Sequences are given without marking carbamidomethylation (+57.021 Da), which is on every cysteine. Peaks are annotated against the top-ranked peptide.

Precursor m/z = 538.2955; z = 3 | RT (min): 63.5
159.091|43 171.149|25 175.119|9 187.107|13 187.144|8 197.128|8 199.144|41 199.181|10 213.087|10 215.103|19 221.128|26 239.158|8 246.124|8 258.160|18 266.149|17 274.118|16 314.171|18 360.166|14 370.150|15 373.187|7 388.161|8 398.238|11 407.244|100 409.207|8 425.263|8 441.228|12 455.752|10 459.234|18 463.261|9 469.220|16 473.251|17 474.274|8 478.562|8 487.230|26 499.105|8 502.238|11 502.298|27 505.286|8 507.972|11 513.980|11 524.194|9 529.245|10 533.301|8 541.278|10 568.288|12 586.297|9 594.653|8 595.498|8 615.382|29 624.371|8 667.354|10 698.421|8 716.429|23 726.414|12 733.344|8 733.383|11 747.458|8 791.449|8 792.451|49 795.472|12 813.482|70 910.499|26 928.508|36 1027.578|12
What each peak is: 502.298 = y4, 615.382 = y5, 716.429 = y6, 813.482 = y7, 407.244 = y7^2, 928.508 = y8, 1027.578 = y9, 388.161 = b4, 487.230 = b5, 586.297 = b6, 698.421 = y6-18, 795.472 = y7-18, 398.238 = y7-18^2, 910.499 = y8-18, 455.752 = y8-18^2, 505.286 = y9-18^2, 370.150 = b4-18, 469.220 = b5-18, 568.288 = b6-18, 667.354 = b7-18, 360.166 = a4, 459.234 = a5, 171.149 = VV-28 internal, 187.107 = VD-28 internal, 199.144 = VV internal, 213.087 = DP internal, 215.103 = VD internal, 246.124 = SW-28 internal, 274.118 = SW internal, 314.171 = VVD internal, 373.187 = SWV internal, 159.091 = Imm-W
Likeliest peptide: GGSWVVVDPTINLQK (99%)
Monoisotopic mass: 1611.8621 Da | Mass error: +1.6 ppm | Matched intensity: 65% | Bonds covered: 8 of 14 | Source protein: Acetyl-CoA carboxylase ACC1 (ACC1, S8FE00) | Species: Toxoplasma gondii | Order taken from the database: G1-W4, N12-K15

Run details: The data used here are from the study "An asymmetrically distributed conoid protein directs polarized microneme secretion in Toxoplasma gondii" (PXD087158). The sample under study is from Toxoplasma gondii ME49. The sample: extract: streptavidin enrichment of biotinylated proteins, in-gel tryptic digest. Proteolytic enzyme: trypsin.